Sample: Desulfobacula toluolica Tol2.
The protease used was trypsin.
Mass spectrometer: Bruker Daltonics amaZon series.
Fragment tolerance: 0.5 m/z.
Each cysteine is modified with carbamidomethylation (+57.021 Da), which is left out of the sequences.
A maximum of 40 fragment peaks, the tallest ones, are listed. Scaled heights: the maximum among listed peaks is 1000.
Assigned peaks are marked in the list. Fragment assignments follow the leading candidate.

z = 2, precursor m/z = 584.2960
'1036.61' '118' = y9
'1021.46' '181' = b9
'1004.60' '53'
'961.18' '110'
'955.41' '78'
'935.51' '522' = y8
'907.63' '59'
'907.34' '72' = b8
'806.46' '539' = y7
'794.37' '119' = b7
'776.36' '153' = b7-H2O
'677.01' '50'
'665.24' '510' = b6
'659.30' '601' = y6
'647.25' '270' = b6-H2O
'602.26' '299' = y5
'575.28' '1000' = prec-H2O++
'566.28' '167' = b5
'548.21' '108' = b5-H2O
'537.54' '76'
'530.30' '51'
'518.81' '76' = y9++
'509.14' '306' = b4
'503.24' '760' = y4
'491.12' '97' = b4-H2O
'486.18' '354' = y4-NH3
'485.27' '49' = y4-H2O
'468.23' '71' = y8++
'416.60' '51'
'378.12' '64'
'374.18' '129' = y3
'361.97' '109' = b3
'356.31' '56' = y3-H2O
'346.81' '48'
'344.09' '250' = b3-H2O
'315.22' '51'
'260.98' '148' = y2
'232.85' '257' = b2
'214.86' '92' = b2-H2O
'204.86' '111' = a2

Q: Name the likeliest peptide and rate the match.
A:
1) MTEFGVELNK (prob. 99%)

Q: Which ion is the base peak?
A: m/z 575.28 = prec-H2O++; the whole peptide after loss of water.

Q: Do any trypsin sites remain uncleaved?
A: None present.

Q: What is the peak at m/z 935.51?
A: The ion y8 gives the peak at m/z 935.51; it corresponds to the last 8 residues (EFGVELNK), charge 1+.